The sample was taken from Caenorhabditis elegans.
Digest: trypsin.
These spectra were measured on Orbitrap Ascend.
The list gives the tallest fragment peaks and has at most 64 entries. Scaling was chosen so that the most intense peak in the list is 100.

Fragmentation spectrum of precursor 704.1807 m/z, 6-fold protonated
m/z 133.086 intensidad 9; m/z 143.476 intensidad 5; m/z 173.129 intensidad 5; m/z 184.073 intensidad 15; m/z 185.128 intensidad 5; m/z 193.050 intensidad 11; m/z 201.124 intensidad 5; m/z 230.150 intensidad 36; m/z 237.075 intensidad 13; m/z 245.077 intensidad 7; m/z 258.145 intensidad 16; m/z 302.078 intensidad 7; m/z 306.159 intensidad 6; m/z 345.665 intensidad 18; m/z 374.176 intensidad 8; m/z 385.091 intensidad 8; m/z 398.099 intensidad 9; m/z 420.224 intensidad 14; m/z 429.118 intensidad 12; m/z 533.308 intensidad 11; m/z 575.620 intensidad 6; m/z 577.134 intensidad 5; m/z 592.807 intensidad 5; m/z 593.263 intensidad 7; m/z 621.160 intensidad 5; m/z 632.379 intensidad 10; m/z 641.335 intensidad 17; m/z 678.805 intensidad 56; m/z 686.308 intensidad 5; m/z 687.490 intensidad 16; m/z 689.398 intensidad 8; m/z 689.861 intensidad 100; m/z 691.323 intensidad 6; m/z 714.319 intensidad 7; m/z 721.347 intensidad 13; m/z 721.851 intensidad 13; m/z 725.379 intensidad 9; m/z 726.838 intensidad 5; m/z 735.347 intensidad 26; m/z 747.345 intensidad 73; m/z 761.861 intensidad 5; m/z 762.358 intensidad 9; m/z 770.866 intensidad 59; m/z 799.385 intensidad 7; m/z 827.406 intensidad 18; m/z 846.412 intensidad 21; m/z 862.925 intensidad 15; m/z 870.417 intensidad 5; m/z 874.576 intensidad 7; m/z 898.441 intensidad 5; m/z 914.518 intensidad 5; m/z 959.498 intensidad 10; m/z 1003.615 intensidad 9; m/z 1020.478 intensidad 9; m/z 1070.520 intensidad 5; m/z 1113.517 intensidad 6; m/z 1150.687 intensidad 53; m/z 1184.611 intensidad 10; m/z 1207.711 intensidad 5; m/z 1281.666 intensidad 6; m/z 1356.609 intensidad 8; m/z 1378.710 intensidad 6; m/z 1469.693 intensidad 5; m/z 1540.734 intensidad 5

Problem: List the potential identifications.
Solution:
- NEQDVQRELEDIALAADEVAELMTSAPPPQLVGPSAEMR | secure, 99%

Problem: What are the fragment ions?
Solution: internal IA (185.128) | internal ED (245.077) | y2 (306.159) | y6^2 (345.665) | y7^2 (374.176) | internal PPPQ (420.224) | internal PPPQL (533.308) | y11^2 (592.807) | internal PPPQLV (632.379) | y12^2 (641.335) | b11^2 (678.805) | y13^2 (689.861) | y14^2 (725.379) | b12-NH3^2 (726.838) | b12^2 (735.347) | y7 (747.345) | b13-H2O^2 (761.861) | b13-NH3^2 (762.358) | b13^2 (770.866) | b14^2 (827.406) | y8 (846.412) | b15^2 (862.925) | b16^2 (898.441) | y9 (959.498) | b18^2 (1020.478) | y10-NH3 (1070.520) | y11 (1184.611) | y12 (1281.666) | b11 (1356.609) | y13 (1378.710) | b12 (1469.693) | b13 (1540.734)

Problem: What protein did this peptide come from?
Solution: Condensin complex subunit dpy-26 (dpy-26, G5EGE9), residues 703 to 741.

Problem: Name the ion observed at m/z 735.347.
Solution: That peak, m/z 735.347, is b12^2: the first 12 residues (NEQDVQRELEDI), charge 2+.

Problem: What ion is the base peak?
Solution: m/z 689.861 is assigned as y13^2, that is, the last 13 residues (PPPQLVGPSAEMR), charge 2+.

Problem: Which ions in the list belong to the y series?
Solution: y2, y6, y7, y8, y9, y11, y12, y13 and y14.